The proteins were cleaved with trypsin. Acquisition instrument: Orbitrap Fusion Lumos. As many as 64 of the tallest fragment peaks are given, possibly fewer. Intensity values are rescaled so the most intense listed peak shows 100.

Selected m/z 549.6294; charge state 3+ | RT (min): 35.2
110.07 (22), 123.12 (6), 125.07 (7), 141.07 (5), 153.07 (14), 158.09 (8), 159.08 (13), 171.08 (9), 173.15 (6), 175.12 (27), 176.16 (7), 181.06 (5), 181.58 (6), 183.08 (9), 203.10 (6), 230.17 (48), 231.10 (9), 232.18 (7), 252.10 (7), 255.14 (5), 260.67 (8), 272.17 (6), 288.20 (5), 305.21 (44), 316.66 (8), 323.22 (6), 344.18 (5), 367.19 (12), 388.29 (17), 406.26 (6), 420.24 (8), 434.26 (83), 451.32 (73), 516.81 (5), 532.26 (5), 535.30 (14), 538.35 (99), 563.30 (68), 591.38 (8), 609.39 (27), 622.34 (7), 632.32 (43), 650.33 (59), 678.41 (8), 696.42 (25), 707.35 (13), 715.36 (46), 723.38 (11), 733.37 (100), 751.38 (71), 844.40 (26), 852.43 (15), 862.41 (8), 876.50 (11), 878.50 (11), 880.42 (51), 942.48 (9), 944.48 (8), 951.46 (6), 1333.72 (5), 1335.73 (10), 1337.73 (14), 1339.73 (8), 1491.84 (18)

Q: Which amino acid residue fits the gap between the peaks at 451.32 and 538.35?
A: With a residue mass of 87.03, serine (S) matches the gap of 87.03.

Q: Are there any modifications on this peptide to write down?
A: Yes (a TMTpro tag on the N-terminus and a TMTpro tag on K10).

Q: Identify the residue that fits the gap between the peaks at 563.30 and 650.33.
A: Taking the difference yields 87.03, in agreement with serine (S), residue mass 87.03.

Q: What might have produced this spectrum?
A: (tmtpro)-EESTEASASK(tmtpro) (prob. 0.99)

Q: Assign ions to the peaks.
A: AS-H2O internal 141.07 | AS internal 159.08 | TE-CO internal 203.10 | TE internal 231.10 | y2-H2O++ 260.67 | whole tag 305.21 | a1 406.26 | b1 434.26 | y1 451.32 | a2 535.30 | y2 538.35 | b2 563.30 | y3-H2O 591.38 | y3 609.39 | a3 622.34 | b3-H2O 632.32 | b3 650.33 | y4-H2O 678.41 | y4 696.42 | a4 723.38 | b4-H2O 733.37 | b4 751.38 | a5 852.43 | b5-H2O 862.41 | y6-H2O 878.50 | b5 880.42 | b6 951.46

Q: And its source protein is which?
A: Signal peptide peptidase (Hm13, Q9D8V0), residues 362 to 371; the same sequence is also encoded elsewhere (other genes: 1).

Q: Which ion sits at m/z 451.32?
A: For m/z 451.32, the assignment is y1: the last residue (K), charge 1+.

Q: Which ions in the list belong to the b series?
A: b1, b2, b3, b4, b5 and b6.

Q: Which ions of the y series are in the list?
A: y1, y2, y3 and y4.